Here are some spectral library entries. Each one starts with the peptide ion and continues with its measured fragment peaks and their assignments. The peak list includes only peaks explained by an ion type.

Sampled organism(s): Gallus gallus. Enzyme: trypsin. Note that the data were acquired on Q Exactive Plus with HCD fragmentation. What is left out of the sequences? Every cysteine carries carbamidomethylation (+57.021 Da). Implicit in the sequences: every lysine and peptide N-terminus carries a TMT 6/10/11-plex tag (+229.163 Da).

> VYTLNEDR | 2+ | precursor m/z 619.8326
102.05 63 immonium E
112.09 95 immonium R-NH3
136.08 57 immonium Y
158.09 174 y1-NH3
175.12 1000 y1
230.17 701 cleaved tag
273.12 52 y2-NH3
290.15 432 y2
301.24 268 a1
329.24 336 b1
492.30 219 b2
516.20 54 y4-NH3
575.34 53 b3-H2O
593.35 270 b3
610.83 47 prec-H2O(2+)
688.43 51 b4-H2O
706.43 175 b4
747.36 64 y6
820.47 180 b5
910.42 349 y7
921.52 79 a6
949.51 142 b6
1064.54 202 b7
Assignment confidence: 99%

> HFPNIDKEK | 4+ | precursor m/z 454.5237
110.07 752 immonium H
120.08 958 immonium F
212.10 181 internal PN
230.17 705 cleaved tag
257.65 62 b2(2+)
339.23 191 a1
358.26 39 y1-H2O
363.20 98 b4(2+)
367.23 1000 b1
376.27 218 y1
431.79 487 y3(2+)
434.60 50 y7(3+)
486.30 177 a2
489.30 516 y4(2+)
505.32 109 y2
514.30 592 b2
545.85 409 y5(2+)
594.35 131 y6-NH3(2+)
602.87 363 y6(2+)
642.88 64 y7-NH3(2+)
651.39 200 y7(2+)
725.40 93 b4
Assignment confidence: 99%

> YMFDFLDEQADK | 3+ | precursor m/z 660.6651
120.08 764 immonium F
136.08 134 immonium Y
230.17 875 cleaved tag
336.70 135 y4-H2O(2+)
376.27 939 y1
491.30 369 y2
524.27 276 b2
562.33 473 y3
690.40 159 y4
786.36 1000 b4
933.44 494 b5
1161.54 268 b7
Assignment confidence: 99%

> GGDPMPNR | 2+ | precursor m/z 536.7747
104.05 25 immonium M
112.09 32 immonium R-NH3
158.09 39 y1-NH3
175.12 166 y1
201.11 15 internal PM-CO
212.10 59 internal PN
229.10 17 internal PM
230.17 80 cleaved tag
259.20 16 a1
272.14 59 y2-NH3
287.19 15 b1
316.22 12 a2
344.21 25 b2
369.19 185 y3-NH3
386.21 73 y3
459.24 950 b3
500.23 17 y4-NH3
528.26 18 prec-NH3(2+)
556.29 57 b4
597.28 60 y5-NH3
614.31 1000 y5
659.34 69 a5
669.32 10 b5-H2O
687.33 134 b5
Assignment confidence: 99%